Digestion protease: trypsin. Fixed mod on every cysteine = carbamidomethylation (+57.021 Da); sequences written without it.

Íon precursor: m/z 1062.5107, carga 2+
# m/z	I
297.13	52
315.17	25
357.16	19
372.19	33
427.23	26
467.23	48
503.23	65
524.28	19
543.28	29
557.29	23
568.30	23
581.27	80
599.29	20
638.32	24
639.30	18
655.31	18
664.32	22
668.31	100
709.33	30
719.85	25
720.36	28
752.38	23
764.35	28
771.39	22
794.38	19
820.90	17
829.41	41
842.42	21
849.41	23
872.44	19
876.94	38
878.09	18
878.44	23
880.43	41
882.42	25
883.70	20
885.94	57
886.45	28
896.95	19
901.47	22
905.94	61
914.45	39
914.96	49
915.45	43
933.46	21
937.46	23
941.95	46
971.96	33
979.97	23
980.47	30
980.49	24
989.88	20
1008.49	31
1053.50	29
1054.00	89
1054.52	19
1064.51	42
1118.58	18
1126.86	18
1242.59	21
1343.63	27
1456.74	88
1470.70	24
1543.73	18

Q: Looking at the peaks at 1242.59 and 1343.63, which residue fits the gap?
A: Gap of 101.04 observed, consistent with residue mass 101.05 for threonine (T).

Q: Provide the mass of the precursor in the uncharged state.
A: In daltons, 2123.007, from (m/z − 1.00728) × 2.

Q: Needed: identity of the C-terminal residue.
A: F (phenylalanine).

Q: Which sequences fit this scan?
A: LQPHEFQGGTFTISNLGMF
Probability correct: 0.99

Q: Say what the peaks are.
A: 297.13: y(2); 315.17: ISN internal; 372.19: SNLG internal; 467.23: y(4); 581.27: y(5); 668.31: y(6); 719.85: b(13)-H2O^2+; 720.36: b(13)-NH3^2+; 752.38: b(6); 764.35: y(7)-NH3; 820.90: b(15)-NH3^2+; 829.41: b(15)^2+; 876.94: b(16)-H2O^2+; 880.43: b(7); 882.42: y(8); 885.94: b(16)^2+; 905.94: b(17)-NH3^2+; 914.45: b(17)^2+; 914.96: b(17)^2+ M+1; 937.46: b(8); 941.95: y(17)^2+; 979.97: b(18)^2+; 980.47: b(18)^2+ M+1; 1053.50: precursor-H2O^2+; 1054.00: precursor-NH3^2+; 1242.59: b(11); 1343.63: b(12); 1456.74: b(13); 1543.73: b(14)

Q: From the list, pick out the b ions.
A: b6, b7, b8, b11, b12, b13, b14, b15, b16, b17 and b18.

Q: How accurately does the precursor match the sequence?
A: The calculated m/z equals 1062.5146; accordingly, the error equals -3.7 ppm.

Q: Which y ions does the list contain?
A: y2, y4, y5, y6, y8 and y17.

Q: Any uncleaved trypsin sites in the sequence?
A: No, none.